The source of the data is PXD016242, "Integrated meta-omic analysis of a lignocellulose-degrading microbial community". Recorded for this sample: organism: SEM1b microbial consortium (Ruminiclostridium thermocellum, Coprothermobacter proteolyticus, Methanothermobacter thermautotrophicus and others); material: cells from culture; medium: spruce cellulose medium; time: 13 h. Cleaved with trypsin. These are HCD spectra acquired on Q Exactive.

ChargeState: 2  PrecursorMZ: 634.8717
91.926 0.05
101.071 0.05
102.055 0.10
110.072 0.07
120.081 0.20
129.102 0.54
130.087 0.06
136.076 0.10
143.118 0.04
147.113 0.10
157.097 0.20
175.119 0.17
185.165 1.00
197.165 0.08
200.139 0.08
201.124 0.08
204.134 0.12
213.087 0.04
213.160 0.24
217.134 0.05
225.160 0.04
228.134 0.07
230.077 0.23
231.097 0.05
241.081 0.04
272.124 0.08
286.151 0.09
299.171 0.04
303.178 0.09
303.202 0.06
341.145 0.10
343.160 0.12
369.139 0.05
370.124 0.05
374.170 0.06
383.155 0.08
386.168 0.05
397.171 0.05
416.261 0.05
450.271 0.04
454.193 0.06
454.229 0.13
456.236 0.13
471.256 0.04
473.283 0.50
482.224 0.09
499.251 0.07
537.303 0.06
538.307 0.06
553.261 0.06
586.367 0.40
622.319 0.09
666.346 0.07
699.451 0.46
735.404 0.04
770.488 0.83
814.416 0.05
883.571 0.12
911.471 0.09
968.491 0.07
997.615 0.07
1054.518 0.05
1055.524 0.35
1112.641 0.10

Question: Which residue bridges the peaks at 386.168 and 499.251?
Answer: gap=113.083; residue=leucine or isoleucine (L/I); residue mass=113.084

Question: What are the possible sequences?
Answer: GVDNLALIGIQR (prob. 99%)

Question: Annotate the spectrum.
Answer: 101.071 = imm(Q); 129.102 = a2; 157.097 = b2; 175.119 = y1; 200.139 = internal-NL-CO; 228.134 = internal-NL; 230.077 = internal-DN; 272.124 = b3; 286.151 = y2-NH3; 299.171 = internal-NLA; 303.178 = y2; 343.160 = internal-DNL; 369.139 = b4-NH3; 386.168 = b4; 416.261 = y3; 471.256 = a5; 473.283 = y4; 482.224 = b5-NH3; 499.251 = b5; 553.261 = b6-NH3; 586.367 = y5; 666.346 = b7-NH3; 699.451 = y6; 770.488 = y7; 883.571 = y8; 997.615 = y9; 1112.641 = y10

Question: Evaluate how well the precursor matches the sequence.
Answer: Against the calculated m/z of 634.8697, the error is +3.2 ppm.